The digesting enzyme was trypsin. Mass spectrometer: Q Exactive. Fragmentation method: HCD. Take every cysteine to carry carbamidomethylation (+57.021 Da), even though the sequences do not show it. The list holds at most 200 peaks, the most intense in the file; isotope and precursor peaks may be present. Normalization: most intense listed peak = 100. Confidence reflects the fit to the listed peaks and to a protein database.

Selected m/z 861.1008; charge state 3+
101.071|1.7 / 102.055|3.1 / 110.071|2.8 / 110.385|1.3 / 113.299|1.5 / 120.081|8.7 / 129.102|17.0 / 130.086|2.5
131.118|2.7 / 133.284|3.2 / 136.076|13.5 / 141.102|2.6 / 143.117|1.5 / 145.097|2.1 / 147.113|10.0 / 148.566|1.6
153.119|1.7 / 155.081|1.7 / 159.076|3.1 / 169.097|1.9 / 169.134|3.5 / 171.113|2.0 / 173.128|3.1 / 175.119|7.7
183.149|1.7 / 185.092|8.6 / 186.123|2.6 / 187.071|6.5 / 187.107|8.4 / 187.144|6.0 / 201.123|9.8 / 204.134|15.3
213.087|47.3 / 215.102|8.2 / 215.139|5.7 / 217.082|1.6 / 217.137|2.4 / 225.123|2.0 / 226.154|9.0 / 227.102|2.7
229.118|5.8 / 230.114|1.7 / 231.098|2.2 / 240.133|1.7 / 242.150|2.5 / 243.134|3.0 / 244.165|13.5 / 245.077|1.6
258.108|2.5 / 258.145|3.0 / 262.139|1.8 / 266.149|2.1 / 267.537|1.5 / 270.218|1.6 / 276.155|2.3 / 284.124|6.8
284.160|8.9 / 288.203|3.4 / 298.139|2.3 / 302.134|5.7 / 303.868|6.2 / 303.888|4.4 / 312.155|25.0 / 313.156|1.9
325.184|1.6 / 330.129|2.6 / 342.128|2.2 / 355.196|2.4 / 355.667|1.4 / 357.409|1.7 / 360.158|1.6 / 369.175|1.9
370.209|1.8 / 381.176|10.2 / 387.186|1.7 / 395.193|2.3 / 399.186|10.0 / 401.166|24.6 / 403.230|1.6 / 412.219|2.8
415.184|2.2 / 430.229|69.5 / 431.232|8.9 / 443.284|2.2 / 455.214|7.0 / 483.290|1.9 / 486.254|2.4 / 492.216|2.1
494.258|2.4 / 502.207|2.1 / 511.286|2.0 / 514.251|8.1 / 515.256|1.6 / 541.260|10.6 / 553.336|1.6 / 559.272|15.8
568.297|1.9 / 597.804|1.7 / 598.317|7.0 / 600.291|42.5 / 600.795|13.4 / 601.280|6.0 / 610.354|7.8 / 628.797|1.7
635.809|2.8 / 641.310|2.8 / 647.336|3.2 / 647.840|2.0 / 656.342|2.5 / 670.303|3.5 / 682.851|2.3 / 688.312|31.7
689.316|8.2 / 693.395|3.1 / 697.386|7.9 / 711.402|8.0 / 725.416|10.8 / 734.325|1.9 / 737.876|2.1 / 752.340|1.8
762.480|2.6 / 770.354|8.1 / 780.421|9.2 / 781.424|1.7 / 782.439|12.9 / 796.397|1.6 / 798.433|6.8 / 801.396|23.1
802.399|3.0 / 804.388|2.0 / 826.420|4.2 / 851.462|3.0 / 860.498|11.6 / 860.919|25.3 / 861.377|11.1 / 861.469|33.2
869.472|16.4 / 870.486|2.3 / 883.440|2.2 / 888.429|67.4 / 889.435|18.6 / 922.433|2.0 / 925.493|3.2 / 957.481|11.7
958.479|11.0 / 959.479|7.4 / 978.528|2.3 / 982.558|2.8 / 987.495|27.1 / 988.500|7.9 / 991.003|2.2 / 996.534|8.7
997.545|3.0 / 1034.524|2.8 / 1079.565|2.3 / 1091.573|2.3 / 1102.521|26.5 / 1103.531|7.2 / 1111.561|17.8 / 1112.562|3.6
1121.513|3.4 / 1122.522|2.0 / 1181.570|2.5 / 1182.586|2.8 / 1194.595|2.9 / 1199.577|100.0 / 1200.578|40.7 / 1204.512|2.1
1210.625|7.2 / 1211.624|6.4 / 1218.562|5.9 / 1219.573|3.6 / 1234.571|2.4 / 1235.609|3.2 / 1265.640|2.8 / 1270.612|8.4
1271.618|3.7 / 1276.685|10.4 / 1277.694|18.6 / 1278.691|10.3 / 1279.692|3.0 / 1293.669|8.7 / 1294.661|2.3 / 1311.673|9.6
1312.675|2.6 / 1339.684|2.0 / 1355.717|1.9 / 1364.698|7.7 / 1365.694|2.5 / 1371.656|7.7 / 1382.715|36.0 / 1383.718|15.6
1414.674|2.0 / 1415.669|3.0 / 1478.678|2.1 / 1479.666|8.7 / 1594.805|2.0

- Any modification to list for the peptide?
  No, there is none to report.

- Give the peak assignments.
  102.055 [E immonium], 129.102 [y(1)-H2O], 130.086 [y(1)-NH3], 141.102 [int(AP-CO)], 147.113 [y(1)], 155.081 [int(GP)], 159.076 [a(2)], 169.097 [int(AP)], 173.128 [int(IS-CO)], 185.092 [int(PD-CO)], 186.123 [y(2)-H2O], 187.071 [b(2)], 187.107 [y(2)-NH3], 201.123 [int(IS)], 204.134 [y(2)], 213.087 [int(PD)], 215.102 [int(DV)], 215.139 [int(IE-CO)], 225.123 [int(IE-H2O)], 226.154 [int(PK)], 227.102 [int(EP)], 229.118 [int(DI)], 243.134 [int(IE)], 258.145 [a(3)], 284.124 [int(APD)], 302.134 [int(DVS)], 312.155 [int(PDV)], 313.156 [int(PDV) 13C], 330.129 [int(DVD)], 355.196 [int(ISGP)], 370.209 [int(SGPK)], 387.186 [int(DVTA)], 399.186 [int(PDVS)], 401.166 [b(4)], 412.219 [y(4)-H2O], 430.229 [y(4)], 431.232 [y(4) 13C], 486.254 [a(5)], 514.251 [b(5)], 515.256 [b(5) 13C], 541.260 [y(5)-H2O], 553.336 [int(PKIDV)], 559.272 [y(5)], 600.291 [y(11)²⁺], 600.795 [y(11)²⁺ 13C], 601.280 [b(6)], 635.809 [y(12)²⁺], 641.310 [int(PDVSIE)], 647.336 [b(13)-H2O²⁺], 647.840 [b(13)-H2O²⁺ 13C], 656.342 [b(13)²⁺], 670.303 [y(6)-H2O], 682.851 [b(14)-H2O²⁺], 688.312 [y(6)], 689.316 [y(6) 13C], 801.396 [y(7)], 802.399 [y(7) 13C], 888.429 [y(8)], 889.435 [y(8) 13C], 978.528 [b(10)-H2O], 987.495 [y(9)], 988.500 [y(9) 13C], 991.003 [y(19)²⁺], 996.534 [b(10)], 997.545 [b(10) 13C], 1034.524 [y(20)²⁺], 1102.521 [y(10)], 1103.531 [y(10) 13C], 1111.561 [b(11)], 1112.562 [b(11) 13C], 1181.570 [y(11)-H2O], 1199.577 [y(11)], 1200.578 [y(11) 13C], 1210.625 [b(12)], 1211.624 [b(12) 13C], 1270.612 [y(12)], 1271.618 [y(12) 13C], 1293.669 [b(13)-H2O], 1294.661 [b(13)-H2O 13C], 1311.673 [b(13)], 1312.675 [b(13) 13C], 1364.698 [b(14)-H2O], 1365.694 [b(14)-H2O 13C], 1371.656 [y(13)], 1382.715 [b(14)], 1383.718 [b(14) 13C], 1594.805 [b(16)]

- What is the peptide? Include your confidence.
  ADVDISGPKIDVTAPDVSIEEPEGK - 0.99